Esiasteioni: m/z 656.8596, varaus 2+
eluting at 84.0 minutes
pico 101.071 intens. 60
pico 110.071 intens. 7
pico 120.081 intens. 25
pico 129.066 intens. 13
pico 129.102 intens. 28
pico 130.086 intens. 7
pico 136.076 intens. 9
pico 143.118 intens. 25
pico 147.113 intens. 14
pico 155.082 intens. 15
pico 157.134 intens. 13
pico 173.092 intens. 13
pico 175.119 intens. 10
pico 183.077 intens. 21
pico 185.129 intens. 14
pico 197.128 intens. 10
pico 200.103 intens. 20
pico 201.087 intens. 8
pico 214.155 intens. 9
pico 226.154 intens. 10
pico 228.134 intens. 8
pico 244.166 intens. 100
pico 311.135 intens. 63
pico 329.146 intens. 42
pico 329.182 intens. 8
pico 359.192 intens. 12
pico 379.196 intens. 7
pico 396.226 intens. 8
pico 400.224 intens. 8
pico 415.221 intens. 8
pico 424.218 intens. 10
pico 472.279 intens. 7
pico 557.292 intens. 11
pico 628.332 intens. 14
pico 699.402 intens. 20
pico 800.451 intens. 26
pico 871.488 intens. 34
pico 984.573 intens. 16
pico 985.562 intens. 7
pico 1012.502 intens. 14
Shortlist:
- EAQIATGGIIDPK (0.99)
Modifications: none
Chemical formula: C57H97N15O20
Calculated mass: 1311.7034 Da
Share of listed intensity explained: 74%
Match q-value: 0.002
Taxon: Homo sapiens
Order not fixed by the main ion series: E1-A2, G7-I9
Annotation: y(1) 147.113 | y(2) 244.166 | y(3) 359.192 | y(4) 472.279 | y(7) 699.402 | y(8) 800.451 | y(9) 871.488 | y(10) 984.573 | b(2) 201.087 | b(3) 329.146 | y(1)-H2O 129.102 | y(1)-NH3 130.086 | y(2)-H2O 226.154 | b(2)-H2O 183.077 | b(3)-H2O 311.135 | b(4)-H2O 424.218 | a(2) 173.092 | internal-IA-CO 157.134 | internal-IA 185.129 | internal-AQ 200.103 | internal-GGI 228.134 | internal-TGGI 329.182 | immonium Q 101.071

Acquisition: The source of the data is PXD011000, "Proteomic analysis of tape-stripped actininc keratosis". Biological source: Homo sapiens. Protein digestion was performed with trypsin. For these measurements the instrument was Q Exactive and fragmentation was done by HCD.